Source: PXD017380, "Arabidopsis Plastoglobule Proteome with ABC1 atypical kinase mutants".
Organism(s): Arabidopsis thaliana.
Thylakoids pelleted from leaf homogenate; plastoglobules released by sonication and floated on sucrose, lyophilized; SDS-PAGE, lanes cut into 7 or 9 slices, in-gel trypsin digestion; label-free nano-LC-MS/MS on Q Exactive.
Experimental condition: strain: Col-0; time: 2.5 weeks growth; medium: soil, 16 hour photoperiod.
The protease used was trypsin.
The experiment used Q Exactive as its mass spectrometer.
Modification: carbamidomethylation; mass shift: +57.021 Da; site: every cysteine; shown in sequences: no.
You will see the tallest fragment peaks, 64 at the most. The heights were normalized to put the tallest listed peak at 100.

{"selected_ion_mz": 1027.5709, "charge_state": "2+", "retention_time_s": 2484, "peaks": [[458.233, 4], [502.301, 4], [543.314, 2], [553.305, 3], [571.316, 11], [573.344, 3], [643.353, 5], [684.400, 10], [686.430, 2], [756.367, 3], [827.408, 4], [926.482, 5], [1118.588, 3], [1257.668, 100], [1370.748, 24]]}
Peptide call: LSQIEIIPNCSILAAVGQK
Estimated probability: 90%
Monoisotopic mass: 2053.1242 Da
Mass error: +1.5 ppm
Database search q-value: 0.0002
Residues the ladder does not order: L1-E5, P8-I12, A15-K19
Peak assignments: 458.233 internal SQIE | 502.301 y5 | 553.305 b5-H2O | 571.316 b5 | 573.344 y6 | 684.400 b6 | 686.430 y7 | 1257.668 y12 | 1370.748 y13